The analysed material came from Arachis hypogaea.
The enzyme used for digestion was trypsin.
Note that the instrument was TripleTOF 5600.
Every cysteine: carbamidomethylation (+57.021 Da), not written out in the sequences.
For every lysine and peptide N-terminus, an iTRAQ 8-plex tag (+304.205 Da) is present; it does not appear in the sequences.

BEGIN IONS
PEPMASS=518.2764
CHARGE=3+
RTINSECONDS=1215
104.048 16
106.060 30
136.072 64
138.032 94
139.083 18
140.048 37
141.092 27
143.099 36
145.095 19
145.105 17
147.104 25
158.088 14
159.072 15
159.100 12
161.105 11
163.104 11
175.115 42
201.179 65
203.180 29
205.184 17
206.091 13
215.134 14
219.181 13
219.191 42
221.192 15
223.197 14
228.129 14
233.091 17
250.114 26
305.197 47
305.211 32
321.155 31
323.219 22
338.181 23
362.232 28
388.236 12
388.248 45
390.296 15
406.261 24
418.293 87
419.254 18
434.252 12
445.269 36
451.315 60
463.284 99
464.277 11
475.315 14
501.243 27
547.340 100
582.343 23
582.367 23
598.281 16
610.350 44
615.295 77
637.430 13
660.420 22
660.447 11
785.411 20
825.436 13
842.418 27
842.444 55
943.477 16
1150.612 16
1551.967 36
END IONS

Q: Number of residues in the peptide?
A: Residues: 11.

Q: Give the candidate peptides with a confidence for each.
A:
1) TGFTGGLNYYR	99%

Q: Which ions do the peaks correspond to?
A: 338.181 is y2 | 501.243 is y3 | 615.295 is y4 | 842.418 is y7 | 943.477 is y8 | 406.261 is b1 | 463.284 is b2 | 610.350 is b3 | 825.436 is b6 | 321.155 is y2-NH3 | 445.269 is b2-H2O | 305.211 is tag ion